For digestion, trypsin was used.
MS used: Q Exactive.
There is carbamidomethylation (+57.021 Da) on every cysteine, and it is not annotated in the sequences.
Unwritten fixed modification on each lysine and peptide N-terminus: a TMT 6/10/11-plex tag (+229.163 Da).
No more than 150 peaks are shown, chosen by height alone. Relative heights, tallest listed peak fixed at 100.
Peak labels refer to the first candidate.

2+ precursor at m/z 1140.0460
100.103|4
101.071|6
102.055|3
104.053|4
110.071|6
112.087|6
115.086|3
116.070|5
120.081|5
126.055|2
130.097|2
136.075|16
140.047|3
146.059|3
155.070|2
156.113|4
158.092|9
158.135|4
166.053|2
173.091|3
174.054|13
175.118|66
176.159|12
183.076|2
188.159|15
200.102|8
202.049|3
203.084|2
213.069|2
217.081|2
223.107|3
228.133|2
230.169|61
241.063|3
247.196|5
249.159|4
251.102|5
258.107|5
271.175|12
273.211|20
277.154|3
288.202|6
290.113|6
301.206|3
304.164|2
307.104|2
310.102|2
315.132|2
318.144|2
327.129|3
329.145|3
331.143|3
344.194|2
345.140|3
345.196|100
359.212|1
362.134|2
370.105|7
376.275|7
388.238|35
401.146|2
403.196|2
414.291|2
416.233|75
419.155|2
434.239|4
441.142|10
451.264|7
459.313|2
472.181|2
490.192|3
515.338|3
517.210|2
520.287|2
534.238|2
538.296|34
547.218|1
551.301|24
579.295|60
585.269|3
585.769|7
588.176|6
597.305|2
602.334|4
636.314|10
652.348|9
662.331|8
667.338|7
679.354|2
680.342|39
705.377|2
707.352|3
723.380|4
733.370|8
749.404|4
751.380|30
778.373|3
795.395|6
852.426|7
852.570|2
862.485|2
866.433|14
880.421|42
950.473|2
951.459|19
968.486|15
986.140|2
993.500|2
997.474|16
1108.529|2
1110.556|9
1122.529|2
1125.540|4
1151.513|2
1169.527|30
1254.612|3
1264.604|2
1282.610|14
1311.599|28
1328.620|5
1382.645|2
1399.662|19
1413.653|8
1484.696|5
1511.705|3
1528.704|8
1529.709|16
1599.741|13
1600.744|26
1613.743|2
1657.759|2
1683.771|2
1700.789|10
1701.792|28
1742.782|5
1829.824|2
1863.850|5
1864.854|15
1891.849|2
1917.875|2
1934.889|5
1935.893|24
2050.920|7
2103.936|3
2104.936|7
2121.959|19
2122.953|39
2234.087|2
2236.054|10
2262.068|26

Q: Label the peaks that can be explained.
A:
* 175.12 = y1+ +R
* 288.20 = y2+ +L
* 451.26 = y3+ +Y
* 538.30 = y4+ +S
* 667.34 = y5+ +E
* 795.40 = y6+ +Q
* 866.43 = y7+ +A
* 997.47 = y8+ +M
* 1110.56 = y9+ +I
* 1328.62 = y10+ +W[Dioxidation]
* 1399.66 = y11+ +A
* 1528.70 = y12+ +E
* 1599.74 = y13+ +A
* 1700.79 = y14+ +T
* 1863.85 = y15+ +Y
* 1934.89 = y16+ +A
* 345.20 = b1+ +D
* 416.23 = b2+ +A
* 579.30 = b3+ +Y
* 680.34 = b4+ +T
* 751.38 = b5+ +A
* 880.42 = b6+ +E
* 951.46 = b7+ +A
* 1169.53 = b8+ +W[Dioxidation]
* 1282.61 = b9+ +I
* 1413.65 = b10+ +M
* 1484.70 = b11+ +A
* 158.09 = y1-NH3+
* 271.18 = y2-NH3+
* 434.24 = y3-NH3+
* 520.29 = y4-H2O+
* 778.37 = y6-NH3+
* 1311.60 = y10-NH3+
* 1382.65 = y11-NH3+
* 1683.77 = y14-NH3+
* 1917.88 = y16-NH3+
* 662.33 = b4-H2O+
* 733.37 = b5-H2O+
* 1151.51 = b8-H2O+
* 1264.60 = b9-H2O+
* 388.24 = a2+
* 551.30 = a3+
* 652.35 = a4+
* 723.38 = a5+
* 852.43 = a6+
* 1254.61 = a9+
* 173.09 = internal-TA
* 200.10 = internal-AQ
* 203.08 = internal-MA
* 217.08 = internal-ES
* 223.11 = internal-SY-CO
* 249.16 = internal-YL-CO
* 251.10 = internal-SY
* 258.11 = internal-QE
* 277.15 = internal-YL
* 290.11 = internal-AW[Dioxidation]
* 327.13 = internal-QES-H2O
* 329.15 = internal-AQE
* 331.14 = internal-MAQ
* 345.14 = internal-QES
* 401.15 = internal-EAW[Dioxidation]-H2O
* 403.20 = internal-AW[Dioxidation]I
* 419.16 = internal-EAW[Dioxidation]
* 490.19 = internal-AEAW[Dioxidation]
* 534.24 = internal-AW[Dioxidation]IM
* 101.07 = immonium Q
* 102.06 = immonium E
* 104.05 = immonium M
* 112.09 = immonium R-NH3
* 136.08 = immonium Y
* 230.17 = intact tag

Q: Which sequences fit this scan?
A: DAYTAEAW[Dioxidation]IMAQESYLR (prob. 90%)

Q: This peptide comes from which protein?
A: Spectrin beta chain (NEMVEDRAFT_v1g165235, A7S1C0), residues 2005 to 2021.

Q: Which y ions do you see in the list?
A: y1, y2, y3, y4, y5, y6, y7, y8, y9, y10, y11, y12, y13, y14, y15 and y16.